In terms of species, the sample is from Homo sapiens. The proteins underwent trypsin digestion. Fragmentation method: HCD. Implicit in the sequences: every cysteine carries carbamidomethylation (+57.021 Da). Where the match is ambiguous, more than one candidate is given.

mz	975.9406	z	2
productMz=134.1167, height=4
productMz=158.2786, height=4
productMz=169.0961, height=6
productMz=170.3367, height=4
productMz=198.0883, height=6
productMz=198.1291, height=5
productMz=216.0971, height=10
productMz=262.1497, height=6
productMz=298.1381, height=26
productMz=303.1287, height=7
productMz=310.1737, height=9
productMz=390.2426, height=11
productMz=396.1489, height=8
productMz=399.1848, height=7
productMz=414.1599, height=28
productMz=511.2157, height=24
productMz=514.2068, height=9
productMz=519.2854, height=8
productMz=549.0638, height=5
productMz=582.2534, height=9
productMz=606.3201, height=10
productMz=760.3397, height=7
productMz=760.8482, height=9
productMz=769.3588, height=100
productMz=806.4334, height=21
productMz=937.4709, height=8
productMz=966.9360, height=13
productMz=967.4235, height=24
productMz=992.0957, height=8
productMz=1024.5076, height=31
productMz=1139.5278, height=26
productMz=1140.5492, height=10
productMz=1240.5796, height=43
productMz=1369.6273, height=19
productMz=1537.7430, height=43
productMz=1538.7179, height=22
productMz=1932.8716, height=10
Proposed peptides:
- [Gln->pyro-Glu]-QSSQPAETDSMSLSEKSR 0.99
Modified residues: cyclisation to pyroglutamate on the N-terminus; Backbone bonds with an ion: 12 of 17; Source protein: Zinc finger C3HC-type protein 1 (ZC3HC1, Q86WB0); Order not shown by the fragments: Q1-Q4, S12-L13, S17-R18
Annotated peaks: 769.3588 = y(14) 2+, 1240.5796 = y(11), 1024.5076 = y(9), 414.1599 = b(4), 1139.5278 = y(10), 298.1381 = int(PAE), 511.2157 = b(5), 967.4235 = precursor-NH3 2+, 806.4334 = y(7), 1369.6273 = y(12), 966.9360 = precursor-H2O 2+, 390.2426 = y(3), 606.3201 = y(5), 216.0971 = int(SQ), 760.8482 = y(14)-NH3 2+, 582.2534 = b(6), 937.4709 = y(8), 519.2854 = y(4), 396.1489 = b(4)-H2O, 303.1287 = int(SSQ), 399.1848 = int(PAET), 198.0883 = int(SQ-H2O), 262.1497 = y(2), 169.0961 = int(PA)